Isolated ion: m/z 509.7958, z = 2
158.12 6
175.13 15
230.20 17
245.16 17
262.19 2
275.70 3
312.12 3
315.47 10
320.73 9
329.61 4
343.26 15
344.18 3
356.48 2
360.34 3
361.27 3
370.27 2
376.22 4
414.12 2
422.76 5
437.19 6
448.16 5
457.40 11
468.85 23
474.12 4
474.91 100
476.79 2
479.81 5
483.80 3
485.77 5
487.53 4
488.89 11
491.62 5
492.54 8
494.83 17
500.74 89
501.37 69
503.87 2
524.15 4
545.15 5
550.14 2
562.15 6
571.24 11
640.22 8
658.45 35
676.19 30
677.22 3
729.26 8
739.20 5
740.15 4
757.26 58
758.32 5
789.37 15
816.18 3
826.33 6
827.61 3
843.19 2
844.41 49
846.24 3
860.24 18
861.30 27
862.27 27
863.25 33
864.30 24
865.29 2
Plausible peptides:
* (+229.16)-LNNSVSR | very high, 98%
Error: +0.0 ppm
Intensity explained: 42%
Cleavages seen: 6 of 6
From protein: R3H domain-containing protein 2 (R3hdm2, Q80TM6)
Protein's organism: Mus musculus
Precursor neutral mass: 1017.577 Da
Residues whose order the peaks leave open: none
Fragment assignments: 175.13 is y1 | 262.19 is y2 | 361.27 is y3 | 448.16 is y4 | 562.15 is y5 | 676.19 is y6 | 343.26 is b1 | 457.40 is b2 | 571.24 is b3 | 658.45 is b4 | 757.26 is b5 | 844.41 is b6 | 158.12 is y1-17 | 245.16 is y2-17 | 545.15 is y5-17 | 640.22 is b4-18 | 500.74 is p-18^2+ | 677.22 is y6 13C | 758.32 is b5 13C

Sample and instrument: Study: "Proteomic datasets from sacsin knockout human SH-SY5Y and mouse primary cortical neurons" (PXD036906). The sample derives from Mus musculus. The proteins had been digested by trypsin. The spectra were recorded with CID fragmentation. Low-resolution MS/MS; allow 0.5 m/z on fragment masses.